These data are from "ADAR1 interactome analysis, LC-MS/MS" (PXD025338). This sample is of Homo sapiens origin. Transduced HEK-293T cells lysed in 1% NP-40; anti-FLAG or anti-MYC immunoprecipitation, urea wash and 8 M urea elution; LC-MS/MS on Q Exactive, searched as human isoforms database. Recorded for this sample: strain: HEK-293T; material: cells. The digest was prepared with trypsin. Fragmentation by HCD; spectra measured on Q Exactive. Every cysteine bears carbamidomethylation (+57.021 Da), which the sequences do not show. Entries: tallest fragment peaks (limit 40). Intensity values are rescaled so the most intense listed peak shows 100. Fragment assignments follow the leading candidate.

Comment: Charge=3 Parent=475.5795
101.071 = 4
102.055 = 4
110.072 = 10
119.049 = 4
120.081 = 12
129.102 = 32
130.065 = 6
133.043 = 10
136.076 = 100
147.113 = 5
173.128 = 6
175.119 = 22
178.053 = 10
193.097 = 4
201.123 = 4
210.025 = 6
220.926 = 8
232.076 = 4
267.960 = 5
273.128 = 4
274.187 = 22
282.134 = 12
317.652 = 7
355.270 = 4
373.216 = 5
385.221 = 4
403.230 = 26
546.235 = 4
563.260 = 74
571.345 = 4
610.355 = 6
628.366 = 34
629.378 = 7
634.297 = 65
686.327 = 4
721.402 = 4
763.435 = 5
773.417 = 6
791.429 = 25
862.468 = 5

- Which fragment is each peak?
  102.055 [immonium E], 133.043 [immonium C(cam)], 136.076 [immonium Y], 175.119 [y_1], 232.076 [internal AC], 273.128 [y_4-H2O 2+], 274.187 [y_2], 282.134 [y_4 2+], 317.652 [y_5 2+], 355.270 [b_3], 385.221 [y_3-H2O], 403.230 [y_3], 546.235 [y_4-NH3], 563.260 [y_4], 571.345 [b_5], 610.355 [b_6-H2O], 628.366 [b_6], 634.297 [y_5], 763.435 [a_7], 773.417 [b_7-H2O], 791.429 [b_7], 862.468 [b_8]

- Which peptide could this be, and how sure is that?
  * KLLTDGYACEVR (confidence 0.99)

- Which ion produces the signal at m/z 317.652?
  m/z 317.652 is labelled y_5 2+, which refers to the last 5 residues (ACEVR), charge 2+.

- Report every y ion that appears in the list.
  y1, y2, y3, y4 and y5.

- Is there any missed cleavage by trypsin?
  Count: 1. Location: after K1.